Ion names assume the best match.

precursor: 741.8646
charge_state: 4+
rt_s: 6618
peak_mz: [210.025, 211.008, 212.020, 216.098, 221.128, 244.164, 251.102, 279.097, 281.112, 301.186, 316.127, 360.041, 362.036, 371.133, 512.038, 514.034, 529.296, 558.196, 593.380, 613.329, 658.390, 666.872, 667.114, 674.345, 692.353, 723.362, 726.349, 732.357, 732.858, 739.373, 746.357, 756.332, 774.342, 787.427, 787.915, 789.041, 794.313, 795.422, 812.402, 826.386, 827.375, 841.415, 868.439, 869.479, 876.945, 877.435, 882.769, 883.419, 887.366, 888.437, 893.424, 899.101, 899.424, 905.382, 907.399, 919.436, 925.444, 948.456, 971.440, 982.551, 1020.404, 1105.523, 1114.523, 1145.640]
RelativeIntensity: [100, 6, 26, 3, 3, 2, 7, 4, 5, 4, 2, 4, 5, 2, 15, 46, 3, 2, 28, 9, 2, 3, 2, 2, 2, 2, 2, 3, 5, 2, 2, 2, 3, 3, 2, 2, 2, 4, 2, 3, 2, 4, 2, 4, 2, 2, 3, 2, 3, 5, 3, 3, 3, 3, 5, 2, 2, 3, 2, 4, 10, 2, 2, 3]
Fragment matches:
| m/z | ion |
|---|---|
| 221.128 | y4-H2O^2 |
| 244.164 | y2 |
| 613.329 | y6 |
| 674.345 | y11^2 |
| 739.373 | b7 |
| 795.422 | y13^2 |
| 826.386 | b8 |
| 868.439 | y14-NH3^2 |
| 869.479 | y8 |
| 876.945 | y14^2 |
| 982.551 | y9 |
| 1145.640 | y10 |
Ranking:
* SSQSIVHSNGNTYLEW(ox)YLQKPGQSPK (confidence 40%)
Measured neutral mass: 2963.429 Da

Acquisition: Species in the dataset: Homo sapiens and Mus musculus. Proteolysis was carried out with trypsin. The experiment used Q Exactive as its mass spectrometer.